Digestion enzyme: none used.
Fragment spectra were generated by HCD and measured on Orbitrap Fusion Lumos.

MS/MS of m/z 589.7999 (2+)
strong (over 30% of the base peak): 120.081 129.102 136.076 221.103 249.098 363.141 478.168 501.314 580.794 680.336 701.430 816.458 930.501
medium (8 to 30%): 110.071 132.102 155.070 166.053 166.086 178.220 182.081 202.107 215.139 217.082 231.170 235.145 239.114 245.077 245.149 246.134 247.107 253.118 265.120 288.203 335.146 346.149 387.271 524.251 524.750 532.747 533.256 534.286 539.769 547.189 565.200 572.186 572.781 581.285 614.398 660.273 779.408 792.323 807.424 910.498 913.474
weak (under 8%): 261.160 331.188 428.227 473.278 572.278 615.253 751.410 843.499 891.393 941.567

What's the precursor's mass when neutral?
Subtract 1.00728 from the m/z and multiply the result by 2: 1177.585 Da.

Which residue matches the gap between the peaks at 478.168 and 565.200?
A difference of 87.032 is observed; it matches serine (S), residue mass 87.032.

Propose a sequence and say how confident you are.
(pyro)-QHNDSLNVRL - 0.99

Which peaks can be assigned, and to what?
mz,ion
110.071,immonium H
132.102,y1
221.103,a2
249.098,b2
288.203,y2
335.146,a3
363.141,b3
387.271,y3
478.168,b4
501.314,y4
524.251,b9²⁺
524.750,b9²⁺+i
534.286,y9²⁺
547.189,b5-H2O
565.200,b5
580.794,precursor-H2O²⁺
581.285,precursor-NH3²⁺
614.398,y5
660.273,b6-H2O
701.430,y6
792.323,b7
816.458,y7
891.393,b8
913.474,y8-NH3
930.501,y8

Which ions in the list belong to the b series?
b2, b3, b4, b5, b7, b8 and b9.

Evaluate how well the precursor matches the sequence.
Error +1.1 ppm vs. calculated m/z 589.7993.

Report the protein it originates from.
Phosphatidylinositol 3-kinase regulatory subunit gamma (PIK3R3, Q92569), residues 439 to 448.